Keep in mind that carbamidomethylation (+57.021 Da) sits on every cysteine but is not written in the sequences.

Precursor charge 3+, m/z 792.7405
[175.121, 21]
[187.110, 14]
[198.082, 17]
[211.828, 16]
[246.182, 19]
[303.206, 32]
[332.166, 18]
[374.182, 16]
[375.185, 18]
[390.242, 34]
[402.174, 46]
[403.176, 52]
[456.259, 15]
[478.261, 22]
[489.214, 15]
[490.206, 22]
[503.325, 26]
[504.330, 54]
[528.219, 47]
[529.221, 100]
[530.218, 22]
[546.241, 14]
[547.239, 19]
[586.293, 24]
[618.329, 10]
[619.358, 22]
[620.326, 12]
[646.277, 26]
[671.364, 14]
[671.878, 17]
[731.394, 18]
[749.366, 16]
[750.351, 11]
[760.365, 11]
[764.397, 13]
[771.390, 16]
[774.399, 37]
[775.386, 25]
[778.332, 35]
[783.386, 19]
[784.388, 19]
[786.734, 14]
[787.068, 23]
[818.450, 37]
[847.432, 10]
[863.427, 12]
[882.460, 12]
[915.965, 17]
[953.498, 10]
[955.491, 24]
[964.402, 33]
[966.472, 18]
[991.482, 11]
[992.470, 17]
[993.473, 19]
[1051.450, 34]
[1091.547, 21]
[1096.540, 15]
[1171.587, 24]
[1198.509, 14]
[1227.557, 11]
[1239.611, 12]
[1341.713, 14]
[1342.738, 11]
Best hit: SPFLTHQVFNSYHSETNIVR - almost certain
Modifications: none | Elemental formula: C107H158N30O32 | Monoisotopic mass: 2375.1658 Da | Error: +14.2 ppm | Intensity explained: 24% | Protein match: Glycine dehydrogenase (decarboxylating), mitochondrial (GLDC, P23378) | Location: 517-536 | Organism: Homo sapiens | Observed mass: 2375.200 Da | Stretches of unproven order: S1-P2, V8-N10, S11-Y12, E15-V19
Fragment annotation: {"175.121": "y1", "731.394": "y6", "818.450": "y7", "955.491": "y8", "478.261": "y8++", "783.386": "y13++", "847.432": "y14++", "915.965": "y15++", "966.472": "y16++", "1096.540": "y18++", "332.166": "b3", "1171.587": "b10", "586.293": "b10++", "774.399": "y13-H2O++", "786.734": "p-H2O+++", "787.068": "p-NH3+++"}

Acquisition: Sample source (organism): Homo sapiens. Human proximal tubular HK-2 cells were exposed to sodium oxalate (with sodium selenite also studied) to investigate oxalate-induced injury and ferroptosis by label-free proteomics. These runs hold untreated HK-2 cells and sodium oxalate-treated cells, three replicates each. The sample: strain: HK-2; material: cells. The proteins were cleaved with trypsin. For these measurements the instrument was Q Exactive and fragmentation was done by HCD.